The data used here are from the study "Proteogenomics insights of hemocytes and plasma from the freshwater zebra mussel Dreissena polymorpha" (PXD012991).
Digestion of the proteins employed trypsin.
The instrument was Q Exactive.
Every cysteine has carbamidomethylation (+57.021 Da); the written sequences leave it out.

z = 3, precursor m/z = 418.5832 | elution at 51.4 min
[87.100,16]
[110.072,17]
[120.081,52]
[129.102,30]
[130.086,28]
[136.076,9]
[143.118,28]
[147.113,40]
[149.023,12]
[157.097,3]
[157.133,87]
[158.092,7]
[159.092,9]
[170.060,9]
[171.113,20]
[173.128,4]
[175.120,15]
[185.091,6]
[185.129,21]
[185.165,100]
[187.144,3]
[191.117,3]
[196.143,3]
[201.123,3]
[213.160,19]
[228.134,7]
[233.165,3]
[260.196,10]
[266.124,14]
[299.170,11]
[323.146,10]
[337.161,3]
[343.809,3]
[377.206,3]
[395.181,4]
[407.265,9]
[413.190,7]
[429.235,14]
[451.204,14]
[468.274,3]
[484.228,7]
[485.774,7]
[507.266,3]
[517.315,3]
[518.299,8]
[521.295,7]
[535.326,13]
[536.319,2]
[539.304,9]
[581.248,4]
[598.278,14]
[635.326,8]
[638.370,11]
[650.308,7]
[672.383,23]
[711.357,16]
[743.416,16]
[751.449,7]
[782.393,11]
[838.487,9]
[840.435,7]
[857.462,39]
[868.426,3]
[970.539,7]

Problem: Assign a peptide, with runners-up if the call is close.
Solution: IVAINAHQFLK
P(correct): 99%

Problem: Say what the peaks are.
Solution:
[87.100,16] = unassigned
[110.072,17] = immonium H
[120.081,52] = immonium F
[129.102,30] = y1-H2O
[130.086,28] = y1-NH3
[136.076,9] = unassigned
[143.118,28] = VA-CO internal
[147.113,40] = y1
[149.023,12] = unassigned
[157.097,3] = unassigned
[157.133,87] = AI-CO internal
[158.092,7] = unassigned
[159.092,9] = unassigned
[170.060,9] = unassigned
[171.113,20] = VA internal
[173.128,4] = unassigned
[175.120,15] = unassigned
[185.091,6] = unassigned
[185.129,21] = AI internal
[185.165,100] = a2
[187.144,3] = unassigned
[191.117,3] = unassigned
[196.143,3] = unassigned
[201.123,3] = unassigned
[213.160,19] = b2
[228.134,7] = IN internal
[233.165,3] = unassigned
[260.196,10] = y2
[266.124,14] = HQ internal
[299.170,11] = AIN internal
[323.146,10] = NAH internal
[337.161,3] = AHQ internal
[343.809,3] = unassigned
[377.206,3] = unassigned
[395.181,4] = unassigned
[407.265,9] = y3
[413.190,7] = HQF internal
[429.235,14] = y7++
[451.204,14] = NAHQ internal
[468.274,3] = unassigned
[484.228,7] = AHQF internal
[485.774,7] = y8++
[507.266,3] = unassigned
[517.315,3] = y4-H2O
[518.299,8] = y4-NH3
[521.295,7] = y9++
[535.326,13] = y4
[536.319,2] = unassigned
[539.304,9] = unassigned
[581.248,4] = unassigned
[598.278,14] = unassigned
[635.326,8] = unassigned
[638.370,11] = unassigned
[650.308,7] = unassigned
[672.383,23] = y5
[711.357,16] = unassigned
[743.416,16] = y6
[751.449,7] = unassigned
[782.393,11] = unassigned
[838.487,9] = unassigned
[840.435,7] = y7-NH3
[857.462,39] = y7
[868.426,3] = unassigned
[970.539,7] = y8

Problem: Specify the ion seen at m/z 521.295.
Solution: The peak at m/z 521.295 is y9++: the last 9 residues (AINAHQFLK), charge 2+.

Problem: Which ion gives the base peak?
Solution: m/z 185.165 is due to a2, that is, the first 2 residues (IV), charge 1+, minus CO.

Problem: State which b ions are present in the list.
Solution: b2.